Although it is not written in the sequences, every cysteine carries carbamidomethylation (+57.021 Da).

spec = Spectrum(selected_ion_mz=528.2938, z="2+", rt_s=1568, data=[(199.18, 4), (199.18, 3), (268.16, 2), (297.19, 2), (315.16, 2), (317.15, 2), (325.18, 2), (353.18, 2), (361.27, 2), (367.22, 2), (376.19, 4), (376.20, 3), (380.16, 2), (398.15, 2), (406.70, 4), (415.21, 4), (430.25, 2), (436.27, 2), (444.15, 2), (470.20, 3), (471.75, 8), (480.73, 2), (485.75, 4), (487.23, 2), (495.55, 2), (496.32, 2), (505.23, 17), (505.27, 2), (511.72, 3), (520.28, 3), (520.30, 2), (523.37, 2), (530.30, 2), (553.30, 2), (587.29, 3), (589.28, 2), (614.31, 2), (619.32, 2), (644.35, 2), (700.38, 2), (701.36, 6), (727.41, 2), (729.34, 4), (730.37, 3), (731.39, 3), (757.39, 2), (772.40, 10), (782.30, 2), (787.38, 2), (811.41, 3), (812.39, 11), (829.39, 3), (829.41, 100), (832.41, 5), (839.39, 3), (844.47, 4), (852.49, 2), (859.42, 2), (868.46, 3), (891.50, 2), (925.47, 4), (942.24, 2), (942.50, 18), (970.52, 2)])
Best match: ILGAT(-h2o)IENSR
Assignment confidence: 75%
Other candidates: ILGATIE(-h2o)NSR, 10%
Organism: Homo sapiens
Fragment assignments (top candidate): 199.18 -> a2, 268.16 -> int. AT(-h2o)I, 376.19 -> y3, 406.70 -> y8-NH3²⁺, 415.21 -> y8²⁺, 471.75 -> y9²⁺, 487.23 -> y4-H2O, 505.23 -> y4, 701.36 -> y6, 772.40 -> y7, 811.41 -> y8-H2O, 812.39 -> y8-NH3, 829.41 -> y8, 925.47 -> y9-NH3, 942.50 -> y9

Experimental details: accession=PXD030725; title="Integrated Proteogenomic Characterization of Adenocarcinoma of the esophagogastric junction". Sample: Homo sapiens. Recorded for this sample: material: esophagogastric junction tissue. Digestion: trypsin. Instrument = autoflex.